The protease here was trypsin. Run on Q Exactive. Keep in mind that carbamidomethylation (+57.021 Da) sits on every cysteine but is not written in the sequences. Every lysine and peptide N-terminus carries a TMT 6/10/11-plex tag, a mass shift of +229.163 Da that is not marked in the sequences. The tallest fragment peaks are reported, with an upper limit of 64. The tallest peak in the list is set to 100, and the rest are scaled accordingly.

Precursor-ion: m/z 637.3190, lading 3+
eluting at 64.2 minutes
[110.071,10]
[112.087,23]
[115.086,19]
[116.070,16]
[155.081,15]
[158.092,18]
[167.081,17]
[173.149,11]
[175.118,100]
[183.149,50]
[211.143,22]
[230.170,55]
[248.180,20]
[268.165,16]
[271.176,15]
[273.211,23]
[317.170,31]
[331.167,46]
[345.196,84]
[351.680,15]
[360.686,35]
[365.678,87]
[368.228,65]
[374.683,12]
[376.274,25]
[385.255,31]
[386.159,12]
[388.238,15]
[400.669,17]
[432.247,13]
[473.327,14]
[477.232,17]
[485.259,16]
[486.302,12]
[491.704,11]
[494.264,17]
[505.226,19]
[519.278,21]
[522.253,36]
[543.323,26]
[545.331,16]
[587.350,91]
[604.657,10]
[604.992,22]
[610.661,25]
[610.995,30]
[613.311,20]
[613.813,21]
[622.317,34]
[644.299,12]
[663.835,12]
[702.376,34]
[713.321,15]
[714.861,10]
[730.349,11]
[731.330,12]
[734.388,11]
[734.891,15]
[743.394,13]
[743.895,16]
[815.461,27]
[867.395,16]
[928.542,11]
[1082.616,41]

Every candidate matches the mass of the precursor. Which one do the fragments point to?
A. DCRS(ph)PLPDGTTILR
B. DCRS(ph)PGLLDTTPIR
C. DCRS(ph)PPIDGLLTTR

B

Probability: 99%
Ion assignments:
* 112.087 = immonium R-NH3
* 155.081 = int(PG)
* 158.092 = y1-NH3
* 175.118 = y1
* 183.149 = int(PI-CO)
* 211.143 = int(PI)
* 230.170 = intact tag
* 268.165 = int(PGL)
* 271.176 = y2-NH3
* 331.167 = b3^2
* 345.196 = b1
* 365.678 = b4-H3PO4^2
* 368.228 = y3-NH3
* 385.255 = y3
* 477.232 = a2
* 486.302 = y4
* 491.704 = b6^2
* 505.226 = b2
* 587.350 = y5
* 604.657 = p-H3PO4^3
* 604.992 = p-H3PO4^3 isotope
* 613.311 = b9-H3PO4^2
* 613.813 = b9-H3PO4^2 isotope
* 644.299 = b3-NH3
* 663.835 = b10-H3PO4^2
* 702.376 = y6
* 730.349 = b4-H3PO4
* 734.388 = y13-H3PO4^2
* 734.891 = y13-H3PO4^2 isotope
* 815.461 = y7
* 928.542 = y8
* 1082.616 = y10